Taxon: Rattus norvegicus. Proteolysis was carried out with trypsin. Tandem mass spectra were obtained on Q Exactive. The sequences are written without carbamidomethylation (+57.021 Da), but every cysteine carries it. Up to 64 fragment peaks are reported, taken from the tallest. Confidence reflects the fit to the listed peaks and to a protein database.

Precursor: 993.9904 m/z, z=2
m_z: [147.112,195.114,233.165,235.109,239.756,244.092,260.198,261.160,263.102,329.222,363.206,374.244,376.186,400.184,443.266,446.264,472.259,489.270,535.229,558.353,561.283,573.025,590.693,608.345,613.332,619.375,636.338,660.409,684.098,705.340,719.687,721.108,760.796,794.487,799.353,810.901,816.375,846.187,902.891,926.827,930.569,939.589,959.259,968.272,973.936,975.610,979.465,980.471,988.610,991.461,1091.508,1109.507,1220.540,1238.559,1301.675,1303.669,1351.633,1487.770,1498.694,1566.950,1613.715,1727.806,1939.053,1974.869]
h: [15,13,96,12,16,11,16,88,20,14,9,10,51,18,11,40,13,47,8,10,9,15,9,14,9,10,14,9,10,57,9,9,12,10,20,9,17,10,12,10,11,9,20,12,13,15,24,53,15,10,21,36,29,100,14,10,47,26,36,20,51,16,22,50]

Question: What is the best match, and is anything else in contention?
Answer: LFLDFLEEFQGSDGEIK
Confidence: firm, 99%

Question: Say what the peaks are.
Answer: 147.112 y1, 260.198 y2, 446.264 y4, 561.283 y5, 705.340 y7, 980.471 y9, 1109.507 y10, 1238.559 y11, 1351.633 y12, 1498.694 y13, 1613.715 y14, 261.160 b2, 374.244 b3, 489.270 b4, 636.338 b5, 1727.806 b15, 816.375 y8-NH3, 1091.508 y10-H2O, 1220.540 y11-H2O, 233.165 a2, 608.345 a5, 235.109 internal DF-CO, 263.102 internal DF, 376.186 internal FLD